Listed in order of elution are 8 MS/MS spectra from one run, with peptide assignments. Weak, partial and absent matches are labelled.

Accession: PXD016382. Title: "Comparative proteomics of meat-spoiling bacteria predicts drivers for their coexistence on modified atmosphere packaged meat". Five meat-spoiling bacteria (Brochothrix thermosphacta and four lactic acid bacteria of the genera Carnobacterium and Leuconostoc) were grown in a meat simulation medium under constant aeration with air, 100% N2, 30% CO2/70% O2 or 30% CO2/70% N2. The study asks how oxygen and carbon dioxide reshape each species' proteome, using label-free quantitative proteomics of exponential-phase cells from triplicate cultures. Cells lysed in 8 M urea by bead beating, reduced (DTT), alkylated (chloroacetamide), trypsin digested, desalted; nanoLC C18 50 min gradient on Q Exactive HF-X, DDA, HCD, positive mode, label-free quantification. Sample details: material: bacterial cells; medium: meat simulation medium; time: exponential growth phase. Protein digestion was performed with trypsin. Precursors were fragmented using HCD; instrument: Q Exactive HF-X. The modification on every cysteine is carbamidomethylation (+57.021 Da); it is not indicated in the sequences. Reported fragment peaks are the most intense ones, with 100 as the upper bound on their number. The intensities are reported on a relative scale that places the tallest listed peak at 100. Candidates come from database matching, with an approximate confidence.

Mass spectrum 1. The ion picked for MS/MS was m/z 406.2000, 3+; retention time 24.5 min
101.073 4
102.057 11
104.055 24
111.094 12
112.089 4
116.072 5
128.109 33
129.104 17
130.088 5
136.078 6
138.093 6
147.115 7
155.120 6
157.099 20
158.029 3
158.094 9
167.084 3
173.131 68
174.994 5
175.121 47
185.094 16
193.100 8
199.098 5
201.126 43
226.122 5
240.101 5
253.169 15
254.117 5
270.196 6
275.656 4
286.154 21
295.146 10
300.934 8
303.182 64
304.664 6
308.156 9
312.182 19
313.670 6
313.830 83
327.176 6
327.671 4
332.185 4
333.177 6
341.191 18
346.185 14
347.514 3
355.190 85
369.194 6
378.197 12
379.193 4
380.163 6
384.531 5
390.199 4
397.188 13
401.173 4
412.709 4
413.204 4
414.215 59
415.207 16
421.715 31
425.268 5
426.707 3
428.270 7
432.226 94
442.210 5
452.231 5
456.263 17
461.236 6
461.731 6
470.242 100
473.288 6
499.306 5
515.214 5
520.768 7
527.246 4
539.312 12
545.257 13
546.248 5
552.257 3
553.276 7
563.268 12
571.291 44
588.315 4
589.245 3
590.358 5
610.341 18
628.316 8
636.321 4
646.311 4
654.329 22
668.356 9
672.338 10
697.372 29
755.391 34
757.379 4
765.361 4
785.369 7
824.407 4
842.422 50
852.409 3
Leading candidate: LRGED[-18.0106]TMEQR
Assignment confidence: tentative
Also possible: LRGEDT[-18.0106]MEQR - speculative
The peaks do not settle the modification site.
Explained peaks, taking the likeliest candidate:
m/z 101.07: Imm-Q
m/z 102.06: Imm-E
m/z 104.06: Imm-M
m/z 112.09: Imm-R-NH3
m/z 158.09: y1-NH3
m/z 175.12: y1
m/z 253.17: b2-NH3
m/z 270.20: b2
m/z 286.15: y2-NH3
m/z 303.18: y2
m/z 327.67: b6++
m/z 414.22: y3-H2O
m/z 428.27: a4
m/z 432.23: y3
m/z 456.26: b4
m/z 545.26: y4-H2O
m/z 552.26: y9++
m/z 553.28: b5
m/z 563.27: y4
m/z 636.32: b6-H2O
m/z 646.31: y5-H2O
m/z 654.33: b6
m/z 757.38: a7
m/z 785.37: b7

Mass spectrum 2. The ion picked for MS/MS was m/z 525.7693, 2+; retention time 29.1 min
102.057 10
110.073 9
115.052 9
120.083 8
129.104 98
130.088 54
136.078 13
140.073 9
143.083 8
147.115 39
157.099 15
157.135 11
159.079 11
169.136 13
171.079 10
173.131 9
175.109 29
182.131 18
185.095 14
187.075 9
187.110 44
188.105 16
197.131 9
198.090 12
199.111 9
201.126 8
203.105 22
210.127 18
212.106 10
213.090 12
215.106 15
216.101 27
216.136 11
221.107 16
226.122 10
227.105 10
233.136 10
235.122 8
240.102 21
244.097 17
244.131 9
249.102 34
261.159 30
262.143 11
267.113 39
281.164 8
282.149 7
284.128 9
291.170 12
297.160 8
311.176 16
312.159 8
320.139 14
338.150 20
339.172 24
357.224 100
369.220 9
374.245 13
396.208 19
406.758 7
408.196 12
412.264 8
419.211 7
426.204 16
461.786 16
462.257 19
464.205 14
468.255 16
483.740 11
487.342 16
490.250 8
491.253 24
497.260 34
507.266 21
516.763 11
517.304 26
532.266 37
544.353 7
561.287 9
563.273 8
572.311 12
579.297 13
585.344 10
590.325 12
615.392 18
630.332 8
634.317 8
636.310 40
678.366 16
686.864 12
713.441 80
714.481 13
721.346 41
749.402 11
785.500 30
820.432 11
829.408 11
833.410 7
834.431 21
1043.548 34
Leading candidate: NTISAVSDDK as its M+1 isotope
Assignment confidence: firm
Theoretical neutral mass: 1048.5037 Da; From protein: Pseudouridine synthase (RAK27_17460, A0AAW9KBC3); Residues: 70-79; Order taken from the database: N1-T2, S7-D8
Explained peaks:
m/z 129.10: y1-H2O
m/z 130.09: y1-NH3
m/z 147.12: y1
m/z 188.11: a2
m/z 198.09: b2-H2O
m/z 216.10: b2
m/z 244.13: y2-H2O
m/z 262.14: y2
m/z 311.18: b3-H2O
m/z 312.16: b3-NH3
m/z 464.21: y4
m/z 563.27: y5
m/z 634.32: y6
m/z 721.35: y7
m/z 834.43: y8

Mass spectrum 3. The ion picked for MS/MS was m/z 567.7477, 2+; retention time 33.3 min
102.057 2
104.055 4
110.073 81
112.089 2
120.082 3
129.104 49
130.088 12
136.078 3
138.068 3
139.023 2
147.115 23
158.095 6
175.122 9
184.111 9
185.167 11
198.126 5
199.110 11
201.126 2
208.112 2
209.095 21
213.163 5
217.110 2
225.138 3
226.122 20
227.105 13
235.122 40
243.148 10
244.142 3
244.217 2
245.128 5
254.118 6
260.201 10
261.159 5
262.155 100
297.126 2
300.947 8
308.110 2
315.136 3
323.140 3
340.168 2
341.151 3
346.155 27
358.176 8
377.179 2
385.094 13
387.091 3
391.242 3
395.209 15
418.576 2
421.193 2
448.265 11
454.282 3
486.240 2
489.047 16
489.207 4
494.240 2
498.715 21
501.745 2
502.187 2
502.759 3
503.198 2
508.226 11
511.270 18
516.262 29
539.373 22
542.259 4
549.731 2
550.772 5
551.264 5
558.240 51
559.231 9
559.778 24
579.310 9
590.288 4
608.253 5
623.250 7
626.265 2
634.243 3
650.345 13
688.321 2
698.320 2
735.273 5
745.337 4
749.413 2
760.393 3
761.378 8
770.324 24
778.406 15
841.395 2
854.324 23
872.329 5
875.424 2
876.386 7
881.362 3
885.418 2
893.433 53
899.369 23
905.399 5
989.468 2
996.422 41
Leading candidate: HPEFDMDSR as its M+1 isotope
Assignment confidence: firm
Theoretical neutral mass: 1132.4608 Da; From protein: Fructose-1,6-bisphosphatase class 3 (fbp, A0AAW9K4C8); Residues: 327-335; Order taken from the database: none
Explained peaks:
m/z 102.06: Imm-E
m/z 104.06: Imm-M
m/z 110.07: Imm-H
m/z 112.09: Imm-R-NH3
m/z 120.08: Imm-F
m/z 158.10: y1-NH3
m/z 175.12: y1
m/z 199.11: int PE-CO
m/z 209.10: int PE-H2O
m/z 217.11: b2-H2O
m/z 227.11: int PE
m/z 235.12: b2
m/z 244.14: y2-H2O
m/z 245.13: y2-NH3
m/z 262.16: y2
m/z 346.16: b3-H2O
m/z 377.18: y3
m/z 489.21: int PEFD
m/z 498.72: y8++
m/z 508.23: y4
m/z 558.24: p-H2O++
m/z 608.25: b5-H2O
m/z 623.25: y5
m/z 626.27: b5
m/z 735.27: int PEFDMD
m/z 770.32: y6
m/z 854.32: b7-H2O
m/z 872.33: b7
m/z 881.36: y7-H2O
m/z 899.37: y7
m/z 996.42: y8

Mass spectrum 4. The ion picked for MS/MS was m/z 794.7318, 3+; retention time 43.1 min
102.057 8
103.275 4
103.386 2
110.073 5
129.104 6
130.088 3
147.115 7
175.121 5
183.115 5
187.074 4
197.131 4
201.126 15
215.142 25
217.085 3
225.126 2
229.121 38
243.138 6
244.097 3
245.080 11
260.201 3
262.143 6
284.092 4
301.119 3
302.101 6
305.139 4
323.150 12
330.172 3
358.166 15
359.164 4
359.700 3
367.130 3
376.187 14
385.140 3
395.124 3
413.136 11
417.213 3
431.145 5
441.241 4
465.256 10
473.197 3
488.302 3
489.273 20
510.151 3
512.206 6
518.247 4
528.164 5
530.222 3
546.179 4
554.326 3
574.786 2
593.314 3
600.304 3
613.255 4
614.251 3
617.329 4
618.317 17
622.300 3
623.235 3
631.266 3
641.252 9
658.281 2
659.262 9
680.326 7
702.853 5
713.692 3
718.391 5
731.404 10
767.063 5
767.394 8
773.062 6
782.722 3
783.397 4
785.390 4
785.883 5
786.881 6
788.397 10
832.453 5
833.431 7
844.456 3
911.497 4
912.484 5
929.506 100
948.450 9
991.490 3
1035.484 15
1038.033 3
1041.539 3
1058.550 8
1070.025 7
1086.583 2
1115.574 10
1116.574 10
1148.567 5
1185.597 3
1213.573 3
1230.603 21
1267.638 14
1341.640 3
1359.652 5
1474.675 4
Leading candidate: EIGTDKVTLEM[+15.9949]LSDDTENAKR as its M+1 isotope
Assignment confidence: firm
Theoretical neutral mass: 2380.1428 Da; From protein: Peptide ABC transporter substrate-binding protein (RAK27_15790, A0AAW9JWV7); Residues: 395-415; Order taken from the database: E1-I2, G3-T8, L9-E10, T16-E17, N18-K20
Explained peaks:
m/z 102.06: a1
m/z 175.12: y1
m/z 215.14: a2
m/z 225.13: b2-H2O
m/z 243.14: b2
m/z 359.70: y6++
m/z 417.21: y7++
m/z 488.30: y4
m/z 518.25: y9++
m/z 574.79: y10++
m/z 713.69: y19+++
m/z 718.39: y6
m/z 773.06: p-CH4SO+++
m/z 788.40: p-H2O+++
m/z 833.43: y7
m/z 844.46: b8
m/z 948.45: y8
m/z 1035.48: y9
m/z 1038.03: y19-CH4SO++
m/z 1070.03: y19++
m/z 1086.58: b10
m/z 1148.57: y10

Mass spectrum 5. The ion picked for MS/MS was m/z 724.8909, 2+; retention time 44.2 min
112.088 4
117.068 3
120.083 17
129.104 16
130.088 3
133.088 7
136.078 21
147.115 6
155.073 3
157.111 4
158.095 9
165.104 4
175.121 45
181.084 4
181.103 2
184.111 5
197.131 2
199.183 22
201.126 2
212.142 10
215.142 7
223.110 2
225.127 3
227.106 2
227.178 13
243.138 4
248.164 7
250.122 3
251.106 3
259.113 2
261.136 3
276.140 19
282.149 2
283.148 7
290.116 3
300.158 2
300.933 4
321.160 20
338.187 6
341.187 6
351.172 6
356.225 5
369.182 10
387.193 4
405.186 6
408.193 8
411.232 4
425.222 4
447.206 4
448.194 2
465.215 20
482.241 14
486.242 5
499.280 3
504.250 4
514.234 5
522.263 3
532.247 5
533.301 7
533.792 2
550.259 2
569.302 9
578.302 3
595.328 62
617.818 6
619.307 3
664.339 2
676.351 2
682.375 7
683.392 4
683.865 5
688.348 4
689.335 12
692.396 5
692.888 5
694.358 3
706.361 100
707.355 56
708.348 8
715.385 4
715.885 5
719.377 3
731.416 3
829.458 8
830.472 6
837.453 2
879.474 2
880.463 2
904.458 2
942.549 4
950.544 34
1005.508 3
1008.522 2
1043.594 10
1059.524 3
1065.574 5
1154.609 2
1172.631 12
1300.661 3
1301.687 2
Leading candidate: M[+15.9949]KETLFLGTYTK as its M+1 isotope
Assignment confidence: good
Theoretical neutral mass: 1446.7429 Da; From protein: Lactonase family protein (RAK27_01420, A0AAW9JP01); Residues: 1-12; Order taken from the database: M1-K2, G8-T9
Explained peaks:
m/z 120.08: Imm-F
m/z 129.10: y1-H2O
m/z 130.09: y1-NH3
m/z 136.08: Imm-Y
m/z 147.12: y1
m/z 212.14: b2-CH4SO
m/z 248.16: y2
m/z 259.11: b2-NH3
m/z 276.14: b2
m/z 341.19: b3-CH4SO
m/z 405.19: b3
m/z 411.23: y3
m/z 569.30: y5
m/z 578.30: y10-NH3++
m/z 682.38: y6
m/z 715.39: p-H2O++
m/z 715.89: p-NH3++
m/z 829.46: y7
m/z 879.47: b7
m/z 942.55: y8
m/z 1043.59: y9
m/z 1154.61: y10-H2O
m/z 1172.63: y10

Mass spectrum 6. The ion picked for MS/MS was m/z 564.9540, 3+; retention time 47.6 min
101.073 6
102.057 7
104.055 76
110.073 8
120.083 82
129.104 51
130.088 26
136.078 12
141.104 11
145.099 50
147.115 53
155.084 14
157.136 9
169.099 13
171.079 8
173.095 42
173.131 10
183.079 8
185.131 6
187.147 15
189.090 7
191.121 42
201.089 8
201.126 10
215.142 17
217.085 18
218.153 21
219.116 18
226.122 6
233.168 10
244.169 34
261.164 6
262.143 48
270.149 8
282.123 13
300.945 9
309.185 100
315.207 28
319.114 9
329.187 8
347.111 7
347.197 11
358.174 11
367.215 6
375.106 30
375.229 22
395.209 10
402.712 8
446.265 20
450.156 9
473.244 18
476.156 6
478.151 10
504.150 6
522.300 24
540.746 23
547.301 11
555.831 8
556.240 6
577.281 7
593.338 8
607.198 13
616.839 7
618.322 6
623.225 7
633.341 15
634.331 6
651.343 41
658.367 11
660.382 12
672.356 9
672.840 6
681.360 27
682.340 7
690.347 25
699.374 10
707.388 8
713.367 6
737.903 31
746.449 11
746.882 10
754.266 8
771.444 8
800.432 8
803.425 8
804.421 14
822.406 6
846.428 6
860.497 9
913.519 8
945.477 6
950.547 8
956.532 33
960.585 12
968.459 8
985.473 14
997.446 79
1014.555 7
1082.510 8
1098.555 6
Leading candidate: EALGSHIYN[+0.9840]NFVEAK
Assignment confidence: good
Theoretical neutral mass: 1691.8155 Da; Precursor error: +14.6 ppm; From protein: Glutamine synthetase (glnA, A0AAW9JX88); Residues: 407-421; Order taken from the database: E1-A2, G4-S5
Explained peaks:
m/z 102.06: a1
m/z 110.07: Imm-H
m/z 120.08: Imm-F
m/z 129.10: y1-H2O
m/z 130.09: y1-NH3
m/z 136.08: Imm-Y
m/z 147.12: y1
m/z 173.10: a2
m/z 183.08: b2-H2O
m/z 201.09: b2
m/z 201.13: y2-NH3
m/z 218.15: y2
m/z 282.12: int GSH
m/z 329.19: y3-H2O
m/z 347.20: y3
m/z 395.21: int LGSH
m/z 446.27: y4
m/z 577.28: b6-H2O
m/z 593.34: y5
m/z 618.32: y10++
m/z 690.35: y12++
m/z 707.39: y6
m/z 746.88: y13++
m/z 822.41: y7
m/z 968.46: b9-H2O
m/z 985.47: y8
m/z 1082.51: b10-H2O
m/z 1098.56: y9

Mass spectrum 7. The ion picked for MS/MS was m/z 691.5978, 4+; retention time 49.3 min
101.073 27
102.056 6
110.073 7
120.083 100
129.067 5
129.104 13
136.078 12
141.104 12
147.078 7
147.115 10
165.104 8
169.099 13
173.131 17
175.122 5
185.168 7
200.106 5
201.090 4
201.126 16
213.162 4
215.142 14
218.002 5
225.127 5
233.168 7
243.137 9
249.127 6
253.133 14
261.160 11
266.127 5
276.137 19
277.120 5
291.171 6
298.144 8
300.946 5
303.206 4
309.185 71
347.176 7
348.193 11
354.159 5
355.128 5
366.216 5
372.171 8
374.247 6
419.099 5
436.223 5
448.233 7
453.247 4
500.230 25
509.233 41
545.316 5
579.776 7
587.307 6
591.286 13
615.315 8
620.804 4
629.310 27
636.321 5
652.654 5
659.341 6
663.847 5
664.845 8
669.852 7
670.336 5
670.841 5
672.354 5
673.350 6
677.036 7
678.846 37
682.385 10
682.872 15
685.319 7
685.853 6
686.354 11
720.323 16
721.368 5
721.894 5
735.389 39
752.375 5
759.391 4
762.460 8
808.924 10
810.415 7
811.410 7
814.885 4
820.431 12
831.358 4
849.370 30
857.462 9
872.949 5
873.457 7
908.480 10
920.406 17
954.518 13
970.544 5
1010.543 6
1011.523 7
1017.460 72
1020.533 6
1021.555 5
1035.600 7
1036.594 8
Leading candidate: FSHQPGKDNFVVLFQPAEENESGGK as its M+2 isotope
Assignment confidence: firm
Theoretical neutral mass: 2760.3144 Da; From protein: N-acetyldiaminopimelate deacetylase (RAK27_06825, A0AAW9JS69); Residues: 111-135; Order taken from the database: F1-H3, P5-F10, N20-E21
Explained peaks:
m/z 101.07: Imm-Q
m/z 102.06: Imm-E
m/z 110.07: Imm-H
m/z 120.08: Imm-F
m/z 129.10: y1-H2O
m/z 141.10: int PA-CO
m/z 147.12: y1
m/z 169.10: int PA
m/z 185.17: int VL-CO
m/z 201.09: int AE
m/z 213.16: int VL
m/z 261.16: y3
m/z 266.13: int HQ
m/z 276.14: int FQ
m/z 298.14: int PAE
m/z 348.19: y4
m/z 354.16: b3-H2O
m/z 372.17: b3
m/z 500.23: b4
m/z 509.23: y10++
m/z 579.78: b10++
m/z 591.29: y6
m/z 620.80: b11-NH3++
m/z 629.31: b11++
m/z 670.34: b12-NH3++
m/z 670.84: b12-NH3++ 13C
m/z 678.85: b12++
m/z 720.32: y7
m/z 735.39: b13++
m/z 808.92: b14++
m/z 831.36: y8-H2O
m/z 849.37: y8
m/z 872.95: b15++
m/z 873.46: b15++ 13C
m/z 920.41: y9
m/z 1017.46: y10

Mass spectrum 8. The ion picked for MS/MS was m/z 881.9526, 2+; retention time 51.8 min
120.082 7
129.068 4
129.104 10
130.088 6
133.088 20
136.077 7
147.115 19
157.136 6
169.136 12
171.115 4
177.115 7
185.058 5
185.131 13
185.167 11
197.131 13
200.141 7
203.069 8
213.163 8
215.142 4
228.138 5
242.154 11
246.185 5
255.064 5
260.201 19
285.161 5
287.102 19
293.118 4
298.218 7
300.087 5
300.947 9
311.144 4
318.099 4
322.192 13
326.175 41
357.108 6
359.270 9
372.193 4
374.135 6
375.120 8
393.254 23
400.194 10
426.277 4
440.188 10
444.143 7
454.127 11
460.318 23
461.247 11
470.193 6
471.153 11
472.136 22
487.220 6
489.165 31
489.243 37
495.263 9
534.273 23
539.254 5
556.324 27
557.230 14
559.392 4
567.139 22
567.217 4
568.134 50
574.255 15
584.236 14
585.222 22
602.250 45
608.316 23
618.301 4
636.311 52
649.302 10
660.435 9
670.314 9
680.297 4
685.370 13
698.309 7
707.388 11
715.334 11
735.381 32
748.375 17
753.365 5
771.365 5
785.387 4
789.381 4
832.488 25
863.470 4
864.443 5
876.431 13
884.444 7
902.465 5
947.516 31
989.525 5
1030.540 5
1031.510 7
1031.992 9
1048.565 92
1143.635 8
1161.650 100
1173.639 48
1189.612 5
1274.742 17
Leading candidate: DSN[+0.9840]GNILTDGDTVTVIK
Assignment confidence: firm
Theoretical neutral mass: 1761.8632 Da; Precursor error: +15.5 ppm; From protein: Protein YjdM (RAK27_14965, A0AAW9K8Z7); Residues: 47-63; Order taken from the database: D1-S2, G10-D11
Explained peaks:
m/z 129.10: y1-H2O
m/z 130.09: y1-NH3
m/z 147.12: y1
m/z 185.06: b2-H2O
m/z 203.07: b2
m/z 260.20: y2
m/z 285.16: int GNI
m/z 287.10: int N[+0.9840]GN
m/z 300.09: b3-H2O
m/z 318.10: b3
m/z 357.11: b4-H2O
m/z 359.27: y3
m/z 374.14: int SN[+0.9840]GN
m/z 375.12: b4
m/z 460.32: y4
m/z 471.15: b5-H2O
m/z 472.14: b5-NH3
m/z 489.17: b5
m/z 559.39: y5
m/z 574.26: a6
m/z 584.24: b6-H2O
m/z 585.22: b6-NH3
m/z 602.25: b6
m/z 660.44: y6
m/z 698.31: b7-NH3
m/z 715.33: b7
m/z 832.49: y8
m/z 947.52: y9
m/z 1048.57: y10
m/z 1143.64: y11-H2O
m/z 1161.65: y11
m/z 1274.74: y12